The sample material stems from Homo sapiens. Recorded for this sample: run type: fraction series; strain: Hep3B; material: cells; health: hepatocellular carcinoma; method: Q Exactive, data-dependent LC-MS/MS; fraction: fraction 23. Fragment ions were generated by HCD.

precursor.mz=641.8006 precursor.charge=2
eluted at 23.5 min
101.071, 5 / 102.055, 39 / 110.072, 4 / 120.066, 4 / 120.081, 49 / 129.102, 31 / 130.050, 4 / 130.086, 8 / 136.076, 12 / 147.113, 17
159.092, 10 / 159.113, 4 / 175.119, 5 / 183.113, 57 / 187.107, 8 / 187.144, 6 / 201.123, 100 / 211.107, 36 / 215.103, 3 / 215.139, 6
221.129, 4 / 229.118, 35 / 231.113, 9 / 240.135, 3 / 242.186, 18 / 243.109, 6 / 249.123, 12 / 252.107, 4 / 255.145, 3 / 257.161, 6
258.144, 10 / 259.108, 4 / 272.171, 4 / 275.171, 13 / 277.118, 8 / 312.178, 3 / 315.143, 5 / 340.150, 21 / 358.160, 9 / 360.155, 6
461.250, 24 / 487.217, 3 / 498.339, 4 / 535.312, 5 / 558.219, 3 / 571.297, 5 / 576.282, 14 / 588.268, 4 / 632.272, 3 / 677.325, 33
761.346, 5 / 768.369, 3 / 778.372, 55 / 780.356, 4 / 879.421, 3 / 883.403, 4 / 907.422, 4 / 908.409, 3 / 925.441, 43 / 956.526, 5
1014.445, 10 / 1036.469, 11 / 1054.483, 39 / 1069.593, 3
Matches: {"EVEFTTDWQK": "high"}
Elemental formula: C58H83N13O20; Explained intensity: 76%; Cleavages seen: 8 of 9; Source protein: CCA tRNA nucleotidyltransferase 1, mitochondrial (TRNT1, Q96Q11); Location: 137-146; Taxon: Homo sapiens; Observed mass: 1281.587 Da
Interpreted peaks:
m/z 101.07: Q immonium
m/z 102.06: a1
m/z 120.08: F immonium
m/z 129.10: y1-H2O
m/z 130.09: y1-NH3
m/z 147.11: y1
m/z 159.09: W immonium
m/z 201.12: a2
m/z 211.11: b2-H2O
m/z 221.13: FT-CO internal
m/z 229.12: b2
m/z 231.11: FT-H2O internal
m/z 249.12: FT internal
m/z 257.16: y2-H2O
m/z 258.14: y2-NH3
m/z 259.11: EF-H2O internal
m/z 275.17: y2
m/z 277.12: EF internal
m/z 315.14: WQ internal
m/z 340.15: b3-H2O
m/z 358.16: b3
m/z 461.25: y3
m/z 487.22: b4-H2O
m/z 576.28: y4
m/z 588.27: b5-H2O
m/z 677.33: y5
m/z 761.35: y6-NH3
m/z 778.37: y6
m/z 907.42: y7-H2O
m/z 908.41: y7-NH3
m/z 925.44: y7
m/z 1036.47: y8-H2O
m/z 1054.48: y8